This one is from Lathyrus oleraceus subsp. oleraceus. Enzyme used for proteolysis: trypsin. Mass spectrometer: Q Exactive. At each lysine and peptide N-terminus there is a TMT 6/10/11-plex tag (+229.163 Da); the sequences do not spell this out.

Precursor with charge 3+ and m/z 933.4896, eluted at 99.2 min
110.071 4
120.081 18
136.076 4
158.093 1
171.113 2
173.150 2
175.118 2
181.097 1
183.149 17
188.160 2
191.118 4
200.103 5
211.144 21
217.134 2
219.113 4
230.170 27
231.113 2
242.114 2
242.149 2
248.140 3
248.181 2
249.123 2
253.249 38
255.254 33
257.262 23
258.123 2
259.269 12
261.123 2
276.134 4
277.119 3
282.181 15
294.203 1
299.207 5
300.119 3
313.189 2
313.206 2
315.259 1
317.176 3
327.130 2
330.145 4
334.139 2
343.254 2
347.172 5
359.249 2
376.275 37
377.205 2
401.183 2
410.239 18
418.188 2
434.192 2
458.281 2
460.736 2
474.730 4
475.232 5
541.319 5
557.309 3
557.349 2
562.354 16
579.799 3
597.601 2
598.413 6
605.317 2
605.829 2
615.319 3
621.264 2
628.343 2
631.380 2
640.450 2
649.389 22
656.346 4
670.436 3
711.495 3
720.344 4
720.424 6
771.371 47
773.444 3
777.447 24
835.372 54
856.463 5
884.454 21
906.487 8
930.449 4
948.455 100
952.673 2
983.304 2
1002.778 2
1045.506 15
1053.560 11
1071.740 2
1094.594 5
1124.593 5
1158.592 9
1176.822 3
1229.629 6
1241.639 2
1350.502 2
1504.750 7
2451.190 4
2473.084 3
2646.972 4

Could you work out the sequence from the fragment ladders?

From precursor m/z 933.4896 and charge 3+, the neutral mass comes to 2797.447 Da.

We read the y series from the C-terminus, starting from water plus a proton (19.018):
y1 376.275: +357.257 = K(+229.16)
y2 562.354: +186.079 = W
y3 649.389: +87.035 = S
y4 720.424: +71.035 = A
y5 777.447: +57.023 = G
y6 906.487: +129.040 = E
y7 1053.560: +147.073 = F
y8 1124.593: +71.033 = A
Interval from the last y ion to the full peptide (MH+): 1673.86 = a gap, left open

b ladder as read from the N-terminus, with a proton (1.007) as the base:
b1 377.205: +376.198 = M(+15.99) with the terminal +229.16
b3 605.317: +228.112 = perhaps D + L/I, or E + V, or M + P (order unknown)
b4 720.344: +115.027 = D
b5 835.372: +115.028 = D
b6 948.455: +113.083 = L/I
b7 1045.506: +97.051 = P
b8 1158.592: +113.086 = L/I
b9 1229.629: +71.037 = A
b11 1504.750: +275.121 = perhaps F + Q (order unknown)

Given the precursor mass, the b ion at 1504.750 and the y ion at 1124.593 break bonds that are 170.12 apart: perhaps A + V, or G + L/I (order unknown)

Together the steps give M(ox)[gap 228.112]DDLPLA[gap 275.121][gap 170.12]AFEGASWK, with each open stretch written as its mass. L is written for L/I.

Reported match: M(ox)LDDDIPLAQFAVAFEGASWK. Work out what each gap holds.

228.112 = LD (calculated 228.111)
275.121 = QF (calculated 275.127)
170.12 = AV (calculated 170.106)
The whole peptide comes to 2797.440 Da, against 2797.447 measured.

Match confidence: 0.99
Annotated peaks: {"120.08": "Imm-F", "171.11": "int(AV)", "183.15": "int(IP-CO)", "191.12": "int(FA-CO)", "200.10": "int(AQ)", "211.14": "int(IP)", "219.11": "int(FA)", "230.17": "cleaved tag", "242.15": "int(AVA)", "248.14": "int(QF-CO)", "249.12": "int(FE-CO)", "276.13": "int(QF)", "277.12": "int(FE)", "282.18": "int(PLA)", "313.19": "int(LAQ)", "334.14": "int(FEG)", "347.17": "int(AQF)", "359.25": "y1-NH3+", "376.28": "y1+", "377.21": "b1+", "410.24": "int(PLAQ)", "541.32": "b3-CH4SO+", "557.31": "int(PLAQF)", "562.35": "y2+", "605.32": "b3+", "628.34": "int(PLAQFA)", "631.38": "y3-H2O+", "649.39": "y3+", "656.35": "b4-CH4SO+", "720.34": "b4+", "720.42": "y4+", "771.37": "b5-CH4SO+", "777.45": "y5+", "835.37": "b5+", "884.45": "b6-CH4SO+", "906.49": "y6+", "930.45": "b6-H2O+", "948.46": "b6+", "1045.51": "b7+", "1053.56": "y7+", "1094.59": "b8-CH4SO+", "1124.59": "y8+", "1158.59": "b8+", "1229.63": "b9+", "1504.75": "b11+"}